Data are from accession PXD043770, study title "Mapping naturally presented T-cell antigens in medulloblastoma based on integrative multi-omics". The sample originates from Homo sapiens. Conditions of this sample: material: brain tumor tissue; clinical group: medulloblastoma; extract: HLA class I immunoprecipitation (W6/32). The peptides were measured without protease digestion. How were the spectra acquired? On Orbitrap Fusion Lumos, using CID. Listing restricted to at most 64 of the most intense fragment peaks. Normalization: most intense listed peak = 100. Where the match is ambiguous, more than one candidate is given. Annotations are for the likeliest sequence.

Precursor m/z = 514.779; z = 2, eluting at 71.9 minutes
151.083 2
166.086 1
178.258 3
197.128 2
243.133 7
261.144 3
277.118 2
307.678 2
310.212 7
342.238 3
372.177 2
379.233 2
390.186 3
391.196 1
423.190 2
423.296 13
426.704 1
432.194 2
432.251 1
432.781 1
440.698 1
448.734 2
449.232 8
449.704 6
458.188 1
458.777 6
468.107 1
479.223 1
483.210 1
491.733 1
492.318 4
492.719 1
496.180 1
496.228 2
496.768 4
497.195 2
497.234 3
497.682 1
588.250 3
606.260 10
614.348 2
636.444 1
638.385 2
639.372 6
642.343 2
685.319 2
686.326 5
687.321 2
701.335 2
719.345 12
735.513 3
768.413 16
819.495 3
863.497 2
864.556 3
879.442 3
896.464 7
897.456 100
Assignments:
* 261.144 = y2+
* 390.186 = y3+
* 606.260 = y5+
* 719.345 = y6+
* 197.128 = b2+
* 310.212 = b3+
* 423.296 = b4+
* 639.372 = b6+
* 768.413 = b7+
* 897.456 = b8+
* 243.133 = y2-H2O+
* 372.177 = y3-H2O+
* 588.250 = y5-H2O+
* 701.335 = y6-H2O+
* 492.318 = b5-H2O+
* 879.442 = b8-H2O+
Suggested sequence: VPILSEEEL
Certainty: confident
Mods: none
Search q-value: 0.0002
Source protein: Caprin-1 (CAPRIN1, Q14444)
Precursor neutral mass: 1027.543 Da
Order not fixed by the main ion series: V1-P2, S5-E6
Probable co-eluting peptide: LPAKILVEF [z=2] - y1+ 166.086, b6+ 636.444, b7+ 735.513, y7+ 819.495, b8+ 864.556